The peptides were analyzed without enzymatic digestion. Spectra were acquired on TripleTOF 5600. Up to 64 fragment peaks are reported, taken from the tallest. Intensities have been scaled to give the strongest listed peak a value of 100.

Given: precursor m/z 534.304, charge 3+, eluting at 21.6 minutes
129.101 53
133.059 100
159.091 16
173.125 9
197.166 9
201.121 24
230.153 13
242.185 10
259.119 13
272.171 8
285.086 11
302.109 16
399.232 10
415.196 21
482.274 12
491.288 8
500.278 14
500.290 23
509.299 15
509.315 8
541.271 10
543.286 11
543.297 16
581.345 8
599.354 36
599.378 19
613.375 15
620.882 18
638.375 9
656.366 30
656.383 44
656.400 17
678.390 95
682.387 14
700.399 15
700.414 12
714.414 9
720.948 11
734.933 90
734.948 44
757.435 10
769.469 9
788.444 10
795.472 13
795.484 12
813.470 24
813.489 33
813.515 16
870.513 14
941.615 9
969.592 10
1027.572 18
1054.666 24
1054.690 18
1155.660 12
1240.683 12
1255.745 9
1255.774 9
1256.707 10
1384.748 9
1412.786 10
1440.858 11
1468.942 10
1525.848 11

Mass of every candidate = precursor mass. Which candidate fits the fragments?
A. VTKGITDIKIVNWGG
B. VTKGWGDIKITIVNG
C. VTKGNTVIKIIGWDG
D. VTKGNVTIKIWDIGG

(D)

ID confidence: confident, 99%
Peaks accounted for:
133.059	y2
159.091	imm(W)
173.125	a2
201.121	b2
230.153	int. TK
242.185	int. IK
399.232	int. KGNV
415.196	int. IWD
482.274	b5-H2O
500.278	b5
543.297	int. KIWD
581.345	b6-H2O
599.354	b6
620.882	b11^2+
678.390	b12^2+
682.387	b7-H2O
700.399	b7
734.933	b13^2+
788.444	y7
795.472	b8-H2O
813.489	b8
941.615	b9
1054.666	b10
1525.848	b14